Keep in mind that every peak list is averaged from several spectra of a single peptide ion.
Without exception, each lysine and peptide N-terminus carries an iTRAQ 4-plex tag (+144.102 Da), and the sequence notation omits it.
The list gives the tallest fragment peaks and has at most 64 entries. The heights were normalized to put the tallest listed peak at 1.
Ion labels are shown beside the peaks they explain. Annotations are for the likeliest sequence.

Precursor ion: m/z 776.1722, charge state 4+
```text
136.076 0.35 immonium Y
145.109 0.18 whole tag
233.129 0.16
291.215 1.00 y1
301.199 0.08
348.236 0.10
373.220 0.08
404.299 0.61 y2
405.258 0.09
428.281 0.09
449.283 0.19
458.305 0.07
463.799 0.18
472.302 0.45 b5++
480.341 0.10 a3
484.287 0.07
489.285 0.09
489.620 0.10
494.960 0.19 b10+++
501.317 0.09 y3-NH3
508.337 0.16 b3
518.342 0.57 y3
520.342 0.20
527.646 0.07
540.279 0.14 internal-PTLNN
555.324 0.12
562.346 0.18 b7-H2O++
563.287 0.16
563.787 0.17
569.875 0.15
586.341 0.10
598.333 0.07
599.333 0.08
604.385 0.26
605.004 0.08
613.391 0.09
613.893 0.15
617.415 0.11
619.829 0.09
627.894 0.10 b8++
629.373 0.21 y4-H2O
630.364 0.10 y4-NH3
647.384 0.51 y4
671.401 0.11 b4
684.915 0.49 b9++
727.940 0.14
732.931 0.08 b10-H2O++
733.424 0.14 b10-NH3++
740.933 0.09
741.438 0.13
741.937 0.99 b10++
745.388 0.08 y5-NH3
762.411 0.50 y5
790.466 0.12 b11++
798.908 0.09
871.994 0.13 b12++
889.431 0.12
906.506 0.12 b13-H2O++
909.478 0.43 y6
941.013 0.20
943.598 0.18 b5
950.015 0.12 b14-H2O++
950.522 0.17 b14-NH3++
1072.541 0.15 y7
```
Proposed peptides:
1) LLHYKPTLNNPYSSLYFDENLK, secure
Mods: only the fixed ones
Formula: C137[13C]9H221N32[15N]3O39
Monoisotopic mass: 3100.6599 Da
Cleavages seen: 15 of 21

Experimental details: The biological source of the sample is Plasmodium falciparum. The experiment used HCD for fragmentation.